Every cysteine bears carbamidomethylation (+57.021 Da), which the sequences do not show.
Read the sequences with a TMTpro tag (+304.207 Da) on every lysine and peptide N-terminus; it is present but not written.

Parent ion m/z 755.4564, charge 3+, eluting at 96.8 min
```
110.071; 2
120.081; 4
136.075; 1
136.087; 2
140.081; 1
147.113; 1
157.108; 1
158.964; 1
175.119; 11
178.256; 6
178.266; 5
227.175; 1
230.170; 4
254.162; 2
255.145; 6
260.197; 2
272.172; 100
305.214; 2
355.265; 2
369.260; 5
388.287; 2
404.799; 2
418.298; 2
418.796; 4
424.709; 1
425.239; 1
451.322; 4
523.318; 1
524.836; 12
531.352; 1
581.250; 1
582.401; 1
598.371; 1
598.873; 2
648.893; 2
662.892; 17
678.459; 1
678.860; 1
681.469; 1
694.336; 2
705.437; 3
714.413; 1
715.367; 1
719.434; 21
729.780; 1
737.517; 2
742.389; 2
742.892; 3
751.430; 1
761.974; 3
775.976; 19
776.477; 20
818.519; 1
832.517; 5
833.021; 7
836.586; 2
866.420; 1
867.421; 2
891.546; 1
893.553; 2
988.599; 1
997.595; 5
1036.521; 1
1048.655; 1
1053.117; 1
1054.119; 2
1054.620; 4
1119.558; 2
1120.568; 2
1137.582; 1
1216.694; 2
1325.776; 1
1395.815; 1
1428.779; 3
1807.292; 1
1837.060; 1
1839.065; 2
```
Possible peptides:
- KVPDFELLLLTDPR - almost certain, 99%
Elemental formula: C93[13C]14H176N20[15N]4O28
Share of listed intensity explained: 72%
Bond coverage: 10 of 13
Fragment ions: 272.172 = y2, 719.434 = b7(2+), 776.477 = b8(2+) 13C, 775.976 = b8(2+), 662.892 = b6(2+), 524.836 = b4(2+), 175.119 = y1, 833.021 = b9(2+) 13C, 255.145 = y2-NH3, 832.517 = b9(2+), 369.260 = b1(2+), 120.081 = immonium F, 418.796 = b2(2+), 1428.779 = y12, 1216.694 = y10, 836.586 = b2, 305.214 = cleaved tag, 737.517 = b1, 254.162 = y2-H2O, 598.873 = b5(2+) 13C, 598.371 = b5(2+), 227.175 = LL internal, 1048.655 = b4, 157.108 = y1-H2O, 715.367 = PDFELL internal, 714.413 = y6

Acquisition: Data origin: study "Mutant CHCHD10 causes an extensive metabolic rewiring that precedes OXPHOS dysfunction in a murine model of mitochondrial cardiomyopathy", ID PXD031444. The sample derives from Mus musculus. Sample details: material: heart. Digested with trypsin. Acquired on Orbitrap Fusion Lumos with HCD.